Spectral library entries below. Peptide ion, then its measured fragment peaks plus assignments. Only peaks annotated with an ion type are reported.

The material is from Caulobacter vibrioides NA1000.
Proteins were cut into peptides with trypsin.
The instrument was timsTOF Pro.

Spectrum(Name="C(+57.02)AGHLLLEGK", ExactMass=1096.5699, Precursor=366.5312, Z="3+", moz=[266.127, 289.095, 315.166, 333.175, 340.260, 398.159, 405.252, 426.157, 539.240, 652.330], int=[384, 115, 999, 302, 235, 297, 209, 307, 295, 102], ion=["AGH internal", "b3", "y3-H2O", "y3", "LLL internal", "a4", "y7++", "b4", "b5", "b6"])
P(correct): 99%

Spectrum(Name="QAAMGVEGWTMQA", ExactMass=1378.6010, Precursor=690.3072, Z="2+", moz=[260.106, 271.139, 345.157, 349.155, 385.149, 433.178, 442.178, 459.203, 474.194, 530.272, 540.265, 541.245, 558.270, 669.301, 670.289, 675.289, 687.309, 727.309, 744.331, 804.332, 822.349, 1013.451, 1031.461, 1144.485], int=[551, 434, 159, 428, 162, 548, 620, 369, 219, 279, 245, 619, 899, 179, 371, 296, 493, 260, 572, 218, 347, 999, 176, 307], ion=["MQ internal", "b3", "GWT internal", "y3", "b4-NH3", "y4-NH3", "b5-NH3", "b5", "EGWT internal", "a6", "b6-H2O", "b6-NH3", "b6", "b7-H2O", "b7-NH3", "y6-H2O", "b7", "b8-NH3", "b8", "y7-H2O", "y7", "b10-H2O", "b10", "b11-H2O"])
P(correct): 99%

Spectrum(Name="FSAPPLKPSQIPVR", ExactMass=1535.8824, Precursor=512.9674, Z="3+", moz=[308.195, 313.152, 339.243, 371.243, 411.255, 462.787, 510.324, 523.291, 567.858, 612.381, 623.356, 651.897, 681.412, 695.421, 778.450, 796.469, 924.556, 1037.645, 1134.710, 1231.750], int=[55, 55, 74, 349, 102, 148, 117, 59, 408, 50, 34, 99, 58, 154, 148, 999, 98, 63, 99, 984], ion=["PPL internal", "PSQ internal", "PLK internal", "y3", "y11+++", "y8++", "y9-H2O++", "PSQIP internal", "y10++", "y5", "b12-H2O++", "y12++", "y6-H2O", "y13++", "y7-H2O", "y7", "y8", "y9", "y10", "y11"])
P(correct): 99%

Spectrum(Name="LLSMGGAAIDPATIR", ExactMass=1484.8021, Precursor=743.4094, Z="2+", moz=[227.173, 246.088, 296.195, 314.208, 389.182, 460.288, 474.275, 502.265, 512.281, 540.307, 557.340, 612.319, 654.356, 655.340, 672.365, 701.363, 734.406, 785.449, 814.451, 856.489, 927.525, 984.547, 1041.572, 1172.618, 1241.628, 1259.642], int=[40, 27, 101, 244, 29, 25, 30, 38, 29, 53, 999, 101, 23, 41, 490, 181, 49, 450, 36, 511, 92, 212, 490, 42, 53, 210], ion=["b2", "MGG internal", "b3-H2O", "b3", "LSMG internal", "y4", "a5", "b5", "y11-H2O++", "y5-NH3", "y5", "b7-H2O", "y6-H2O", "y6-NH3", "y6", "b8", "parent-H2O++", "y7", "b9", "y8", "y9", "y10", "y11", "y12", "y13-H2O", "y13"])
P(correct): 99%

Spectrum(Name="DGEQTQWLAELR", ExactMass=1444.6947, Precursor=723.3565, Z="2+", moz=[288.203, 302.098, 417.244, 430.158, 488.284, 513.195, 563.801, 572.812, 601.367, 659.264, 714.853, 787.446, 828.308, 845.340, 898.477, 915.501, 958.433, 998.551, 1016.556, 1029.472, 1126.597, 1127.582, 1144.619, 1313.661], int=[237, 82, 264, 236, 883, 187, 165, 84, 999, 52, 198, 818, 57, 98, 155, 552, 111, 69, 558, 50, 287, 44, 208, 55], ion=["y2", "b3", "y3", "b4", "y4", "b5-H2O", "y9-H2O++", "y9++", "y5", "b6", "parent-NH3++", "y6", "b7-NH3", "b7", "y7-NH3", "y7", "b8", "y8-H2O", "y8", "b9", "y9-H2O", "y9-NH3", "y9", "y11-NH3"])
P(correct): 99%